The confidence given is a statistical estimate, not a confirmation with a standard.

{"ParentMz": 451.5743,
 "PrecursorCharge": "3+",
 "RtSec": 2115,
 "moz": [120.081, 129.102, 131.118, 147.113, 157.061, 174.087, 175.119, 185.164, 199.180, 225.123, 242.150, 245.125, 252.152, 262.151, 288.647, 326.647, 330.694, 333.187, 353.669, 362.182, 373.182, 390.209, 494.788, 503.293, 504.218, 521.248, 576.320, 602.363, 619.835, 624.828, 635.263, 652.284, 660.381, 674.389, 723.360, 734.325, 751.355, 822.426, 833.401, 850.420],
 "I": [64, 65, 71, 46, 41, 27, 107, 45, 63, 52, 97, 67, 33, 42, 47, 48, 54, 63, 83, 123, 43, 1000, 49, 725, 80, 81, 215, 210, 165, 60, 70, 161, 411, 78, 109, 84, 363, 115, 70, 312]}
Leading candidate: NSYRMVVLGASR - very high
PTMs: none
Error: -1.5 ppm
Intensity explained: 77%
Protein's organism: Homo sapiens
Order not shown by the fragments: none
Ions assigned: 175.119 [y1] | 262.151 [y2] | 333.187 [y3] | 390.209 [y4] | 503.293 [y5] | 252.152 [y5++] | 602.363 [y6] | 494.788 [y9++] | 576.320 [y10++] | 619.835 [y11++] | 521.248 [b4] | 652.284 [b5] | 326.647 [b5++] | 751.355 [b6] | 850.420 [b7] | 245.125 [y2-NH3] | 373.182 [y4-NH3] | 504.218 [b4-NH3] | 635.263 [b5-NH3] | 734.325 [b6-NH3] | 833.401 [b7-NH3] | 174.087 [a2] | 723.360 [a6] | 822.426 [a7] | 242.150 [internal LGA]

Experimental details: organism=Homo sapiens. Digestion enzyme: trypsin. Ion dissociation was performed by HCD.